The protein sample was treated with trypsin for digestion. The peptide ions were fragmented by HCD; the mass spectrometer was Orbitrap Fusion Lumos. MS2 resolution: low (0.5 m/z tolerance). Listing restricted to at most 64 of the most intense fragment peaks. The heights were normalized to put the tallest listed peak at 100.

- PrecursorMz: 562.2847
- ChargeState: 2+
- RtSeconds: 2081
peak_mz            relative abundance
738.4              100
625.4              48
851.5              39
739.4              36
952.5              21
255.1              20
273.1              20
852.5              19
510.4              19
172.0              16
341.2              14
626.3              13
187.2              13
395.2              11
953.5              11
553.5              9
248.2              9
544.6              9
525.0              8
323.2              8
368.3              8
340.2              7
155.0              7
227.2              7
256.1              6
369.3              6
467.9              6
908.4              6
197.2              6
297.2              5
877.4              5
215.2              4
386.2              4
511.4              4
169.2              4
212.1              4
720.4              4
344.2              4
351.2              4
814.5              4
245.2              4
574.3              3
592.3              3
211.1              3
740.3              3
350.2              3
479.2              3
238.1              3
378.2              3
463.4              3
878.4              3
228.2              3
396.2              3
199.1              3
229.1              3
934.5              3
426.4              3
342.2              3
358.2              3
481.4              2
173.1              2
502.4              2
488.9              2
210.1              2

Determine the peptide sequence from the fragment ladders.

Given a precursor m/z of 562.2847 and a charge of 2+, the neutral mass equals 1122.555 Da.

y ladder (C-terminus first), start = water + proton (19.018):
y2 248.2: +229.2 = a mass that would fit D + N, or K/Q + T
y3 395.2: +147.0 = F
y4 510.4: +115.2 = D
y5 625.4: +115.0 = D
y6 738.4: +113.0 = L/I
y7 851.5: +113.1 = L/I
y8 952.5: +101.0 = T
Delta (MH+ - last y): 171.1 = a mass that would fit G + N

b ions: N-terminus first, starting mass one proton (1.007):
b2 172.0: +171.0 = a mass that would fit G + N
b3 273.1: +101.1 = T
b4 386.2: +113.1 = L/I

From these steps alone: (171.0 Da)TLLDDF(229.2 Da). Mass does not tell L from I, so L stands for either.

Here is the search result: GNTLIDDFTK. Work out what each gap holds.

The gap of 171.0 is GN, calculated 171.064.
The gap of 229.2 is TK, calculated 229.143.
Peptide mass: 1122.556 Da (calculated).

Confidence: 99%
Marked peaks:
b2-NH3	155.0
b2	172.0
a3	245.2
y2	248.2
b3-H2O	255.1
b3	273.1
a4	358.2
b4-H2O	368.3
y3-NH3	378.2
b4	386.2
y3	395.2
y3 isotope	396.2
b5-H2O	481.4
y4	510.4
y4 isotope	511.4
y9-H2O^2	525.0
prec-H2O^2	553.5
y5	625.4
y5 isotope	626.3
y6-H2O	720.4
y6	738.4
y6 isotope	739.4
y7	851.5
y7 isotope	852.5
y8-H2O	934.5
y8	952.5
y8 isotope	953.5